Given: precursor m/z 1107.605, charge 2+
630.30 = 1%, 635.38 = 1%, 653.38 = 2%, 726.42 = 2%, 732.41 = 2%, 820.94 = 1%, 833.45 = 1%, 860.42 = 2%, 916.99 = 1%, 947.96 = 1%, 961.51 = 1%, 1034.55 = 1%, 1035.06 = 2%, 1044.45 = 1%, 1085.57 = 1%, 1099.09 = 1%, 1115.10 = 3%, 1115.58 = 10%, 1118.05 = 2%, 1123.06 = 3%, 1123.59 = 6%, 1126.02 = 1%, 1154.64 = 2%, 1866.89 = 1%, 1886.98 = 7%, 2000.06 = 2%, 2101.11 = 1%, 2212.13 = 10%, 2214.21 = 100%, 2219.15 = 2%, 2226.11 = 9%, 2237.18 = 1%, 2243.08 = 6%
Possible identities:
- ITIPEVATSELVQTC[Carbamidomethyl]LQAIK, probable
Modified residues: carbamidomethylation on C15 | Theoretical neutral mass: 2213.1977 Da | Intensity explained: 64% | Cleavages seen: 8 of 19 | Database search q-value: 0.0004 | Protein: Anaphase-promoting complex subunit 1 (Anapc1, P53995) | Residues: 607-626 | Protein's organism: Mus musculus | Precursor neutral mass: 2213.195 Da
Peak identities: 2214.21 = precursor, 1886.98 = y17, 653.38 = b6, 1154.64 = b11, 732.41 = y6, 2000.06 = y18, 833.45 = y7, 2101.11 = y19, 961.51 = y8, 635.38 = b6-18, 1099.09 = precursor-17^2

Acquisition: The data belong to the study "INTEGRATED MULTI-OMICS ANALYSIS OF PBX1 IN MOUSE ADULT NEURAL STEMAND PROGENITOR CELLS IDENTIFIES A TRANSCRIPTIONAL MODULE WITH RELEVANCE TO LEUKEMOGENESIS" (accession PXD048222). The sample derives from Mus musculus. The proteins underwent trypsin digestion. Mass spectrometer used: timsTOF Pro 2. Note that fragments of known charge are reported as if singly charged.